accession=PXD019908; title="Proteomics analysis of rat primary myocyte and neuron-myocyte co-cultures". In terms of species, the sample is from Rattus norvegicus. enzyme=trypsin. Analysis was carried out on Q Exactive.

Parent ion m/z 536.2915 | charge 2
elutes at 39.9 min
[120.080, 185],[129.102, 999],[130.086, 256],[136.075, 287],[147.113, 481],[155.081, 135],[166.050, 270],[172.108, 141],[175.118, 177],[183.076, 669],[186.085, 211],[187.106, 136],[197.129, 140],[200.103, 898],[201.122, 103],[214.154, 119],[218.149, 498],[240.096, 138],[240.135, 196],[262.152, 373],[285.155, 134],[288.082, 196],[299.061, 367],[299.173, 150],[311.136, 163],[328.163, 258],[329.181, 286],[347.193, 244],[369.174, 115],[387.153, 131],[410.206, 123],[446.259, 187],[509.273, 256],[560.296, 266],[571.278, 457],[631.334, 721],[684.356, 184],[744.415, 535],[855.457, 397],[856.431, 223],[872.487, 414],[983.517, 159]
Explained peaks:
147.113 → y1 +K
218.149 → y2 +A
347.193 → y3 +E
446.259 → y4 +V
560.296 → y5 +N
631.334 → y6 +A
744.415 → y7 +L
872.487 → y8 +Q
200.103 → b2 +AQ
328.163 → b3 +Q
129.102 → y1-H2O
130.086 → y1-NH3
201.122 → y2-NH3
329.181 → y3-H2O
855.457 → y8-NH3
983.517 → y9-NH3
183.076 → b2-NH3
311.136 → b3-NH3
172.108 → a2
186.085 → int. AN
285.155 → int. ANV
299.173 → int. LAN
Leading candidate: AQQLANVEAK
ID confidence: 99%
Modified residues: none | Error: -3.3 ppm | Backbone bonds with an ion: 8 of 9 | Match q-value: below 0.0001 | Order not shown by the fragments: A1-Q2